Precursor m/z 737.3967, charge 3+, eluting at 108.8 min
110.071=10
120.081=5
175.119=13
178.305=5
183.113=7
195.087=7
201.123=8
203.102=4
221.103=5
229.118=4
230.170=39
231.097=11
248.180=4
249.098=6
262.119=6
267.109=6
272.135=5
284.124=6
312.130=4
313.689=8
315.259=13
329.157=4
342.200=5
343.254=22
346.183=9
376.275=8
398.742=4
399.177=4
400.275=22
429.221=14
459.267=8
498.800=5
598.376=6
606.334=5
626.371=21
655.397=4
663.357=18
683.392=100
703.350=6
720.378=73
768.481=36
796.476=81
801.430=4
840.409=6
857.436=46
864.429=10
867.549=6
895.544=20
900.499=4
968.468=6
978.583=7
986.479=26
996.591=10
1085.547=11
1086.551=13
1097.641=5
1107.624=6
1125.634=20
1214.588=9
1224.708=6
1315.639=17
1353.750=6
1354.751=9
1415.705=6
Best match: [+229.1629]-IGPEGLVTEVEHGGFLGNR - almost certain
PTMs: a TMT 6/10/11-plex tag on the N-terminus | Molecular formula: C95[13C]4H157N26[15N]O30 | Theoretical neutral mass: 2209.1694 Da | Precursor error: -0.5 ppm | Intensity explained: 92% | Bonds covered: 16 of 18 | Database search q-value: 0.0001 | Precursor neutral mass: 2209.168 Da | Order not shown by the fragments: P3-E4, G17-N18
Assigned peaks: 683.392 b5, 796.476 b6, 720.378 y7, 857.436 y8, 230.170 cleaved tag, 768.481 a6, 986.479 y9, 343.254 b1, 400.275 b2, 626.371 b4, 1125.634 b9, 895.544 b7, 663.357 y6, 1315.639 y12, 429.221 y8(2+), 175.119 y1, 1086.551 y10 isotope, 315.259 a1, 231.097 int. TE, 1085.547 y10, 110.071 imm. H, 996.591 b8, 1214.588 y11, 346.183 y3, 1354.751 b11 isotope, 201.123 int. VT, 459.267 y4, 183.113 int. VT-18, 195.087 int. HG, 978.583 b8-18, 1224.708 b10, 284.124 int. GPE, 968.468 y9-18, 867.549 a7, 1353.750 b11, 840.409 y8-17, 703.350 y7-17, 598.376 a4, 1107.624 b9-18, 249.098 int. EH-18, 262.119 int. GGF, 267.109 int. EH, 272.135 y2-17, 606.334 y5, 1097.641 a9, 120.081 imm. F, 229.118 int. EV, 329.157 y3-17, 399.177 int. HGGF, 655.397 a5, 203.102 int. TE-28

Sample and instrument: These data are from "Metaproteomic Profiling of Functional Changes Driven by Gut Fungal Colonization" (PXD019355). The specimen is from Mus musculus. The sample: material: jejunal tissue. The digestion used trypsin. The fragmentation method was HCD, and the measurements were made on Orbitrap Fusion Lumos.